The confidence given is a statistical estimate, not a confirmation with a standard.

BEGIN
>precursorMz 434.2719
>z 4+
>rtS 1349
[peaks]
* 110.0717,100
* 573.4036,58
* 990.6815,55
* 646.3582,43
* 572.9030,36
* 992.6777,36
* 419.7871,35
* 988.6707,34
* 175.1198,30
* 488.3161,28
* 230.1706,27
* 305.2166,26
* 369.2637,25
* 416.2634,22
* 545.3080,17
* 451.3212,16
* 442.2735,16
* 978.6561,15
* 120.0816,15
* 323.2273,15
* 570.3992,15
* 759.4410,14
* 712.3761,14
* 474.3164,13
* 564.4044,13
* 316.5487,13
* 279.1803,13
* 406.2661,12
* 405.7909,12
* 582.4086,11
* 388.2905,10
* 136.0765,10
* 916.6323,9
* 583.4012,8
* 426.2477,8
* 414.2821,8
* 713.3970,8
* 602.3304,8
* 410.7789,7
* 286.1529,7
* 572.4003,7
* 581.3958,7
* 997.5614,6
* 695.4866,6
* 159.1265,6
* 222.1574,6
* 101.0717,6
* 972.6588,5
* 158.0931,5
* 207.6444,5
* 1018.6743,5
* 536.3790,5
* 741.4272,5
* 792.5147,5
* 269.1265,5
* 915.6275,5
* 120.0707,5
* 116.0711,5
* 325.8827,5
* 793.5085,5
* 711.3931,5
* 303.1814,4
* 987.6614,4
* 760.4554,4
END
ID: (tmtpro)-K(tmtpro)THLTELQR
Reliability: confident, 99%
Could also be: none
Elemental formula: C64[13C]14H134N18[15N]4O21; Matched intensity: 39%; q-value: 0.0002; From protein: 2-oxoglutarate dehydrogenase complex component E1 (Ogdh, Q60597); Residues: 1000-1008; Organism: Mus musculus; Order not shown by the fragments: none
Assigned peaks: 110.0717 H immonium | 646.3582 y5 | 419.7871 b2++ | 175.1198 y1 | 488.3161 b3++ | 305.2166 intact tag | 369.2637 b1++ | 416.2634 y3 | 545.3080 y4 | 759.4410 y6 | 410.7789 b2-H2O++ | 286.1529 y2-NH3 | 997.5614 y8 | 101.0717 Q immonium | 158.0931 y1-NH3 | 741.4272 y6-H2O | 325.8827 b3+++ | 303.1814 y2

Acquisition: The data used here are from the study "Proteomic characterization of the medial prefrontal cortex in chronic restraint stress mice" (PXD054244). The sample was prepared from Mus musculus. Recorded for this sample: material: medial prefrontal cortex. The proteins had been digested by trypsin. The data come from Orbitrap Fusion Lumos.